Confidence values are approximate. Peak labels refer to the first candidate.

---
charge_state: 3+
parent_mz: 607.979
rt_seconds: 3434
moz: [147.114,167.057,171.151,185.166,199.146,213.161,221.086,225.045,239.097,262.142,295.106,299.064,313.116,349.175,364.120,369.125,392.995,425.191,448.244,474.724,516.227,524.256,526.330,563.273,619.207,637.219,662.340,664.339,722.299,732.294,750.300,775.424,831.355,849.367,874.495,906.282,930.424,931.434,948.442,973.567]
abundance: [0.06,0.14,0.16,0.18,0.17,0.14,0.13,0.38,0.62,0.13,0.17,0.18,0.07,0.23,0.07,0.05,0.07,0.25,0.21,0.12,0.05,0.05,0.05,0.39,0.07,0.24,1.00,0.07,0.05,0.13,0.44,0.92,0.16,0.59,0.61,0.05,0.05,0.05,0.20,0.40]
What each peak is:
- y1+, 147.114
- y2+, 262.142
- y3+, 349.175
- y4+, 448.244
- y5+, 563.273
- y6+, 662.340
- y7+, 775.424
- y8+, 874.495
- y9+, 973.567
- b3+, 364.120
- b6+, 637.219
- b7+, 750.300
- b8+, 849.367
- b9+, 948.442
- b6-H2O+, 619.207
- b7-H2O+, 732.294
- b8-H2O+, 831.355
- b9-H2O+, 930.424
- internal VV-CO, 171.151
- internal LV-CO, 185.166
- internal VV, 199.146
- internal LV, 213.161
- b9-H2O+ isotope, 931.434
Match: SM(ox)ESADLVVVLVDVSDK
Estimated confidence: 0.99
Modified residues: oxidation on M2; Molecular formula: C77H132N18O30S; Matched intensity: 73%; Protein: GTPase Era, mitochondrial (ERAL1, O75616); Protein positions: 193-209; Species: Homo sapiens; Measured neutral mass: 1820.915 Da; Stretches of unproven order: S1-E3, S4-D6

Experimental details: Organism(s): Homo sapiens. Protein digestion was performed with trypsin. The technique used to fragment the peptides was HCD.